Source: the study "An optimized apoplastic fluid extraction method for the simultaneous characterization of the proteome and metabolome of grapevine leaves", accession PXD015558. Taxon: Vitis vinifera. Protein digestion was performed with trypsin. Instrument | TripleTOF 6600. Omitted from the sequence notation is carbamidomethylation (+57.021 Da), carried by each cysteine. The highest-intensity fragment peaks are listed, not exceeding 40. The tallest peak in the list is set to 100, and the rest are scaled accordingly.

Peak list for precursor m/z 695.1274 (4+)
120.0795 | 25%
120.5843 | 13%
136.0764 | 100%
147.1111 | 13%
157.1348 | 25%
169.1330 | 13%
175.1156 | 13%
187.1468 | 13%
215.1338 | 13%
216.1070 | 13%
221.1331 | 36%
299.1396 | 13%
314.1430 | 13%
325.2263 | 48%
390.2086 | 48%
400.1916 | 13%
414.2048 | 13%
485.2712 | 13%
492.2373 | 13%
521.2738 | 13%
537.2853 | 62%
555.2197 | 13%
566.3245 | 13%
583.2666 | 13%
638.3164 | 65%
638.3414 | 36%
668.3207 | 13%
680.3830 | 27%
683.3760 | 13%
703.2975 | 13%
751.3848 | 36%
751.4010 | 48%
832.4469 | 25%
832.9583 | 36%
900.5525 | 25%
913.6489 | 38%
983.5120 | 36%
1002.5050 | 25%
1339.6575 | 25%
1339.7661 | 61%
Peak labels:
- y1, 175.1156
- y4, 390.2086
- y5, 537.2853
- y6, 638.3164
- y7, 751.4010
- y13, 1339.6575
- y16^2, 832.4469
- b4, 414.2048
- b6-NH3, 555.2197
- b7-NH3, 668.3207
- b10-H2O, 983.5120
- int. TI, 215.1338
- int. PVKPGS, 566.3245
- Imm-F, 120.0795
- Imm-Y, 136.0764
- y16^2+i, 832.9583
Leading candidate: LGNEASISQTIPVKPGSLYALTFGASR
Confidence: fairly high, 90%
Other candidates: none in contention
Elemental formula: C124H201N33O39
Theoretical neutral mass: 2776.4759 Da
Matched intensity: 50%
Neutral mass: 2776.480 Da
Residues the ladder does not order: L1-E4, A5-I11, P12-K14, P15-A20, G24-S26